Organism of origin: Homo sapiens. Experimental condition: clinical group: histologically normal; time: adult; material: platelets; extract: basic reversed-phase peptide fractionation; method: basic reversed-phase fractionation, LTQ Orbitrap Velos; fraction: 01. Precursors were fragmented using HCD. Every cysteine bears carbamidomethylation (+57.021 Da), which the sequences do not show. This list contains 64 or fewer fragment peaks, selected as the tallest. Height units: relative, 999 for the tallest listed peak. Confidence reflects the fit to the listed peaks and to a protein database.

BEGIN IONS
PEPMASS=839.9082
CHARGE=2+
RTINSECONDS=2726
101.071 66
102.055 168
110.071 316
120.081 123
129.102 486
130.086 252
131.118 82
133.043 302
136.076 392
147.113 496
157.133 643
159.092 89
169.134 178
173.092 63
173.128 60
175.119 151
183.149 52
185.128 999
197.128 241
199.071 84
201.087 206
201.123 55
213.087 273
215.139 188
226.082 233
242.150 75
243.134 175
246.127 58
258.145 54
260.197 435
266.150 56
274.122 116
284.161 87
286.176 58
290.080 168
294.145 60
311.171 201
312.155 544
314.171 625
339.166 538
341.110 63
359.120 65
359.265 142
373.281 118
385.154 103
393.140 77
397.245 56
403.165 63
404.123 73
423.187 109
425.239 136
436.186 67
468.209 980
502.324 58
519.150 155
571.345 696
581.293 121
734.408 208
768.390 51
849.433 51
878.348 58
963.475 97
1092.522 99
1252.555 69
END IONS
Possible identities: {"LAELCENDYPDVLK": 0.99}
Modifications: only the fixed ones; Formula: C73H115N17O26S; Calculated monoisotopic mass: 1677.7920 Da; Precursor error: +5.9 ppm; Cleavages seen: 11 of 13; Protein: Protein diaphanous homolog 1 (DIAPH1, O60610); Residues: 1023-1036; Measured neutral mass: 1677.802 Da
What each peak is:
102.055,imm E
129.102,y1-H2O
130.086,y1-NH3
133.043,imm C(cam)
136.076,imm Y
147.113,y1
157.133,a2
185.128,b2
260.197,y2
286.176,a3
312.155,int. PDV
314.171,b3
341.110,int. END-H2O
359.120,int. END
359.265,y3
385.154,int. ELC-H2O
393.140,int. NDY
403.165,int. ELC
404.123,int. CEN
425.239,int. PDVL
519.150,int. CEND
571.345,y5
734.408,y6
849.433,y7
963.475,y8
1092.522,y9
1252.555,y10